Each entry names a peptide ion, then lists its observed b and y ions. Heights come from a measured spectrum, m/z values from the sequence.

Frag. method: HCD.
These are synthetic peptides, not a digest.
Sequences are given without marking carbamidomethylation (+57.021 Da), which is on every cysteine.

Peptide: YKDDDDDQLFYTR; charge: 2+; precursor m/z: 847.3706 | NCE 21
> 175.12 7 (y1)
> 276.17 17 (y2)
> 292.17 56 (b2)
> 407.19 13 (b3)
> 439.23 32 (y3)
> 522.22 20 (b4)
> 586.30 28 (y4)
> 637.25 27 (b5)
> 699.38 13 (y5)
> 752.27 23 (b6)
> 765.84 37 (y12++)
> 827.44 42 (y6)
> 867.30 42 (b7)
> 942.47 23 (y7)
> 995.36 6 (b8)
> 1057.49 35 (y8)
> 1108.44 15 (b9)
> 1172.52 11 (y9)
> 1255.51 24 (b10)
> 1287.55 20 (y10)
> 1402.58 100 (y11)
> 1418.57 12 (b11)

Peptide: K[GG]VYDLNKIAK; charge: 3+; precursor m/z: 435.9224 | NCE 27
> 147.11 25 (y1)
> 218.15 13 (y2)
> 230.17 3 (y4++)
> 287.19 7 (y5++)
> 331.23 13 (y3)
> 342.21 10 (b2)
> 343.73 35 (y6++)
> 401.25 7 (y7++)
> 459.33 14 (y4)
> 482.78 63 (y8++)
> 532.31 24 (y9++)
> 544.81 2 (b8++)
> 573.37 100 (y5)
> 620.30 13 (b4)
> 686.46 28 (y6)
> 733.39 6 (b5)
> 801.48 18 (y7)
> 847.43 3 (b6)
> 964.55 20 (y8)
> 1063.61 4 (y9)

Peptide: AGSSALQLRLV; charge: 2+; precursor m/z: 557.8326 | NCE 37
> 118.09 2 (y1)
> 129.07 30 (b2)
> 216.10 15 (b3)
> 231.17 8 (y2)
> 303.13 6 (b4)
> 371.25 3 (y6++)
> 374.17 8 (b5)
> 387.27 32 (y3)
> 487.25 2 (b6)
> 500.36 60 (y4)
> 628.41 100 (y5)
> 741.50 96 (y6)
> 812.54 53 (y7)
> 884.49 4 (b9)
> 899.57 32 (y8)
> 986.60 11 (y9)
> 1043.62 9 (y10)

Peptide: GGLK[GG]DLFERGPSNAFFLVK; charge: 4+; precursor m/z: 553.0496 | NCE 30
> 115.05 10 (b2)
> 147.11 29 (y1)
> 228.13 6 (b3)
> 235.64 2 (b4++)
> 246.18 36 (y2)
> 253.67 10 (y4++)
> 293.15 4 (b5++)
> 327.20 8 (y5++)
> 349.70 4 (b6++)
> 359.27 31 (y3)
> 362.72 4 (y6++)
> 419.74 1 (y7++)
> 423.23 1 (b7++)
> 457.91 1 (b12+++)
> 470.27 15 (b4)
> 504.61 5 (y13+++)
> 506.33 100 (y4)
> 519.60 5 (b14+++)
> 542.30 2 (y14+++)
> 565.80 5 (b9++)
> 585.30 33 (b5)
> 594.31 13 (b10++)
> 618.35 11 (y11++)
> 642.84 4 (b11++)
> 653.40 64 (y5)
> 661.35 7 (y16+++)
> 682.87 53 (y12++)
> 686.35 35 (b12++)
> 698.38 33 (b6)
> 699.05 11 (y17+++)
> 724.44 27 (y6)
> 743.38 55 (b13++)
> 756.40 94 (y13++)
> 778.89 35 (b14++)
> 812.95 7 (y14++)
> 838.48 6 (y7)
> 845.45 5 (b7)
> 852.43 7 (b15++)
> 870.46 8 (y15++)
> 925.96 3 (b16++)
> 974.49 3 (b8)
> 1130.60 2 (b9)

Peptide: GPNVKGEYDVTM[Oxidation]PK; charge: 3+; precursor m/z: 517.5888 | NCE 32
> 147.11 5 (y1)
> 155.08 20 (b2)
> 244.17 64 (y2)
> 269.12 10 (b3)
> 296.16 5 (y5++)
> 341.68 4 (b7++)
> 368.19 15 (b4)
> 391.20 15 (y3)
> 435.21 2 (y7++)
> 480.72 13 (b9++)
> 492.25 100 (y4)
> 496.29 4 (b5)
> 553.31 2 (b6)
> 591.32 53 (y5)
> 592.29 34 (y10++)
> 641.82 14 (y11++)
> 682.35 36 (b7)
> 698.84 31 (y12++)
> 706.34 63 (y6)
> 845.42 8 (b8)
> 869.41 14 (y7)
> 960.44 35 (b9)
> 998.45 4 (y8)
> 1055.47 27 (y9)
> 1183.57 4 (y10)

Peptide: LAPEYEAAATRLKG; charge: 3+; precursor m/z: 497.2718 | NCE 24
> 185.13 21 (b2)
> 540.30 9 (y10++)
> 604.82 5 (y11++)
> 653.34 100 (y12++)
> 688.86 7 (y13++)

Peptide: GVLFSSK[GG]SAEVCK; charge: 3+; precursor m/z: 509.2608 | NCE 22
> 147.11 2 (y1)
> 157.10 16 (b2)
> 270.18 12 (b3)
> 307.14 4 (y2)
> 347.17 1 (y6++)
> 406.21 4 (y3)
> 417.25 2 (b4)
> 468.23 4 (y7++)
> 511.75 7 (y8++)
> 535.25 7 (y4)
> 555.27 32 (y9++)
> 606.29 5 (y5)
> 628.80 64 (y10++)
> 685.34 100 (y11++)
> 693.32 12 (y6)
> 935.46 1 (y7)
> 1022.49 2 (y8)
> 1109.53 3 (y9)

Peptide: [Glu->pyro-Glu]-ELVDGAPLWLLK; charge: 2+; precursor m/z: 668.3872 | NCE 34
> 147.11 45 (y1)
> 225.12 11 (b2)
> 260.20 27 (y2)
> 324.19 26 (b3)
> 373.28 26 (y3)
> 385.25 12 (y6++)
> 439.22 15 (b4)
> 496.24 33 (b5)
> 559.36 26 (y4)
> 567.28 7 (b6)
> 672.44 7 (y5)
> 769.50 100 (y6)
> 840.53 12 (y7)
> 897.56 32 (y8)
> 1012.58 47 (y9)

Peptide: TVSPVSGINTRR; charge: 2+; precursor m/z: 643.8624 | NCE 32
> 175.12 44 (y1)
> 201.12 33 (b2)
> 500.29 78 (y9++)
> 543.80 100 (y10++)
> 593.34 11 (y11++)
> 803.45 11 (y7)
> 999.57 11 (y9)

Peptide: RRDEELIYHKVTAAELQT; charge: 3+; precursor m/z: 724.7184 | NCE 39
> 120.07 44 (y1)
> 214.62 22 (b3++)
> 248.12 14 (y2)
> 279.14 30 (b4++)
> 313.21 12 (b2)
> 343.66 31 (b5++)
> 400.21 22 (b6++)
> 428.24 22 (b3)
> 456.75 39 (b7++)
> 538.28 59 (b8++)
> 557.28 12 (b4)
> 606.81 100 (b9++)
> 670.86 67 (b10++)
> 720.39 11 (b11++)
> 770.92 9 (b12++)
> 799.41 10 (b6)
> 806.43 16 (b13++)
> 841.95 23 (b14++)
> 906.47 34 (b15++)
> 1075.55 20 (b8)
> 1212.61 20 (b9)

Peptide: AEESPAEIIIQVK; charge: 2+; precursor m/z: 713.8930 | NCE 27
> 147.11 10 (y1)
> 201.09 81 (b2)
> 246.18 9 (y2)
> 330.13 24 (b3)
> 374.24 16 (y3)
> 417.16 23 (b4)
> 487.32 21 (y4)
> 505.82 62 (y9++)
> 514.21 3 (b5)
> 549.33 16 (y10++)
> 585.25 3 (b6)
> 600.41 26 (y5)
> 613.85 1 (y11++)
> 678.37 1 (y12++)
> 713.49 22 (y6)
> 827.38 6 (b8)
> 842.53 15 (y7)
> 913.57 11 (y8)
> 940.46 4 (b9)
> 1010.62 100 (y9)
> 1053.55 2 (b10)
> 1097.66 31 (y10)
> 1226.70 20 (y11)

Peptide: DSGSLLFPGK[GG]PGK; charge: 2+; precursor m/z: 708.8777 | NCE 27
> 147.11 1 (y1)
> 203.07 2 (b2)
> 204.13 1 (y2)
> 260.09 2 (b3)
> 301.19 24 (y3)
> 347.12 11 (b4)
> 349.20 1 (y6++)
> 422.74 2 (y7++)
> 460.20 14 (b5)
> 543.32 3 (y4)
> 573.29 20 (b6)
> 600.35 5 (y5)
> 697.40 100 (y6)
> 720.36 12 (b7)
> 844.47 61 (y7)
> 957.55 28 (y8)
> 1070.64 7 (y9)
> 1116.57 6 (b10)
> 1157.67 1 (y10)